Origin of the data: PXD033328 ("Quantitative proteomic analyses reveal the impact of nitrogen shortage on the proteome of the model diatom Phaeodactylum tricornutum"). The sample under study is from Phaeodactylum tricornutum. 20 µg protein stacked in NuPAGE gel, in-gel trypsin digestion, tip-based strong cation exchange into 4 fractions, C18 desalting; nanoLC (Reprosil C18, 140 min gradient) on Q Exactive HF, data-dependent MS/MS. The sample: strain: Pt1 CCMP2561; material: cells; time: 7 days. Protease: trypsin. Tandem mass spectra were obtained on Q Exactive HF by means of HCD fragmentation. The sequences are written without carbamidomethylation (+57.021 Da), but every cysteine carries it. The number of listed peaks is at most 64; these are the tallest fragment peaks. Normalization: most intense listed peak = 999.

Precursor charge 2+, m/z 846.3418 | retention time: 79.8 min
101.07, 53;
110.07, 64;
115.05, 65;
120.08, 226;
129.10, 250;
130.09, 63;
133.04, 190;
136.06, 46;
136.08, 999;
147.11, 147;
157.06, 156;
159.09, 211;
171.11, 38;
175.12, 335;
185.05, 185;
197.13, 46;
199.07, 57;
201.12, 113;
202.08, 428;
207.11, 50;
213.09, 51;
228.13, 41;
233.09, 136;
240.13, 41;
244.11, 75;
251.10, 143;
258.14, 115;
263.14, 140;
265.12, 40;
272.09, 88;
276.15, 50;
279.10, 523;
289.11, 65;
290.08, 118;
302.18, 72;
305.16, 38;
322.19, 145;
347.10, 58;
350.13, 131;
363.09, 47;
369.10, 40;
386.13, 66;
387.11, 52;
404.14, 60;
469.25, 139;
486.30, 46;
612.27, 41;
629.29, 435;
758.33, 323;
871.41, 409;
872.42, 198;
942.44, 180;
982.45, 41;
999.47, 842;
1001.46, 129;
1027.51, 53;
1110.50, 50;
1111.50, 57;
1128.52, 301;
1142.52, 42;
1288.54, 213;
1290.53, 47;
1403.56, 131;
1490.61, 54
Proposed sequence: SNSDCEGALECFFR, secure, 99%
Modified residues: only the fixed ones
Elemental formula: C69H102N20O26S2
Monoisotopic mass: 1690.6716 Da
Precursor mass error: -1.5 ppm
Explained intensity: 54%
Cleavages seen: 12 of 13
Neutral mass: 1690.669 Da
Peptide ends: one end was not made by the enzyme
Residues the ladder does not order: S1-N2
Fragment assignments: 999.47 [y8+]; 629.29 [y4+]; 202.08 [b2+]; 871.41 [y6+]; 175.12 [y1+]; 758.33 [y5+]; 1128.52 [y9+]; 120.08 [imm F]; 1288.54 [y10+]; 133.04 [imm C(cam)]; 185.05 [b2-NH3+]; 942.44 [y7+]; 322.19 [y2+]; 469.25 [y3+]; 1403.56 [y11+]; 290.08 [int. CE]; 272.09 [b3-NH3+]; 386.13 [b4-H2O+]; 289.11 [b3+]; 404.14 [b4+]; 347.10 [int. CEG]; 1111.50 [y9-NH3+]; 1490.61 [y12+]; 387.11 [b4-NH3+]; 1110.50 [y9-H2O+]; 363.09 [int. SDC]; 612.27 [y4-NH3+]; 982.45 [y8-NH3+]; 305.16 [y2-NH3+]